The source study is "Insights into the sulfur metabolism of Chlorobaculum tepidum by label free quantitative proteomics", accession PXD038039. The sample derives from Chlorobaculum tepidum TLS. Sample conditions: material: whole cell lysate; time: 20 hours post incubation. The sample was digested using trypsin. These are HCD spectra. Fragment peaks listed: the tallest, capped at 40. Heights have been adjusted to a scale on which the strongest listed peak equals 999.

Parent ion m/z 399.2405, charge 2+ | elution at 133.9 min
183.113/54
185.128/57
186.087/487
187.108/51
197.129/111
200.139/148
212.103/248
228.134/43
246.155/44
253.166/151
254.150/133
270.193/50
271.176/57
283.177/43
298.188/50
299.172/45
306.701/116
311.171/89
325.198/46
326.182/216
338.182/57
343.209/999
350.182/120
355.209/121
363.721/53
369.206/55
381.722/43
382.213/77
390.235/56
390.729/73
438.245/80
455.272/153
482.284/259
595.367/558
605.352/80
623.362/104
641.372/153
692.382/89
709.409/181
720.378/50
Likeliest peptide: ANLRPAR
Confidence: high
Other possibilities: -
PTMs: none | Molecular formula: C33H60N14O9 | Error: -0.4 ppm | Bonds covered: 6 of 6 | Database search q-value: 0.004 | Protein: 3-isopropylmalate dehydrogenase (leuB, P59028) | Position in protein: 103-109 | Taxon: Chlorobaculum tepidum | Termini: one end was not made by the enzyme | Order not shown by the fragments: none
Explained peaks:
y3: 343.209
y5-NH3: 595.367
b2: 186.087
y4-NH3: 482.284
y3-NH3: 326.182
y6-NH3: 709.409
b4: 455.272
internal NL-CO: 200.139
y6-NH3^2: 355.209
y5^2: 306.701
b6: 623.362
b4-NH3: 438.245
b6-H2O: 605.352
p-NH3^2: 390.729
a3: 271.176
p-H2O^2: 390.235
y6^2: 363.721
internal LR: 270.193
y5-NH3^2: 298.188
y3-H2O: 325.198
b3: 299.172
y2: 246.155
internal NL: 228.134